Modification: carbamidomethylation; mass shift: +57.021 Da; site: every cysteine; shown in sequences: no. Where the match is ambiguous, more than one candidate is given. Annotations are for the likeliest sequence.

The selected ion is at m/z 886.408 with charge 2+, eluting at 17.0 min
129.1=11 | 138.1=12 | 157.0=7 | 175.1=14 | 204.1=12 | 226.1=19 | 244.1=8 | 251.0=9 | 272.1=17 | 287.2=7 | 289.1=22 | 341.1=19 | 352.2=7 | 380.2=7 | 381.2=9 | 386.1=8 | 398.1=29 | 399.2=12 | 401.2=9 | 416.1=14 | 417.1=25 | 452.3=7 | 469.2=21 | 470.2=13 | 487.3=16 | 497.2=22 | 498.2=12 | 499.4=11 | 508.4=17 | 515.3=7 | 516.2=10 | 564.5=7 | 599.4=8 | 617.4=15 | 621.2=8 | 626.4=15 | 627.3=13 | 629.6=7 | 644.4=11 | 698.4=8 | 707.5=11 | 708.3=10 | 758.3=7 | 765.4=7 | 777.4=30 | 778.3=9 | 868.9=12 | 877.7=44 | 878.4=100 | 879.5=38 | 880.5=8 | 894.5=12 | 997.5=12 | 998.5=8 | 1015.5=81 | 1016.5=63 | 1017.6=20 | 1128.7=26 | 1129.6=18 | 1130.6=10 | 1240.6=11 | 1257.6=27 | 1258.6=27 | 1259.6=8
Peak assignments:
175.1 y1
289.1 y3
417.1 y4
516.2 y5
617.4 y6
777.4 y7
878.4 y8
1015.5 y9
508.4 y9²⁺
1128.7 y10
1257.6 y11
629.6 y11²⁺
707.5 y13²⁺
244.1 b2
416.1 b4
515.3 b5
644.4 b6
894.5 b8
157.0 y1-H2O
272.1 y3-NH3
599.4 y6-H2O
1240.6 y11-NH3
698.4 y13-H2O²⁺
226.1 b2-H2O
341.1 b3-H2O
398.1 b4-H2O
497.2 b5-H2O
487.3 a5
877.7 parent-H2O²⁺
778.3 y7 13C
879.5 y8 13C
1016.5 y9 13C
1129.6 y10 13C
Leading candidate: ENDGVEIHTCTVQGGR
ID confidence: firm, 99%
Modified residues: only the fixed ones
Elemental formula: C70H114N24O28S
Explained intensity: 69%
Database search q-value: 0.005
Source protein: Defensin beta 136 (DEFB136, A0A8D0J6N0)
Location: 24-39
Organism: Sus scrofa

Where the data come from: Derived from Sus scrofa domesticus. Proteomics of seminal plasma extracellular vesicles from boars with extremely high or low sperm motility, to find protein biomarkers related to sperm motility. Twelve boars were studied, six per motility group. Experimental condition: strain: Yorkshire; material: seminal plasma extracellular vesicles; extract: ultracentrifugation-isolated vesicles, urea lysis, FASP trypsin digest. Peptides were produced with trypsin as the protease. Spectra were acquired by HCD fragmentation; the instrument was Orbitrap Fusion. Fragments were measured at unit resolution, so match them within 0.5 m/z.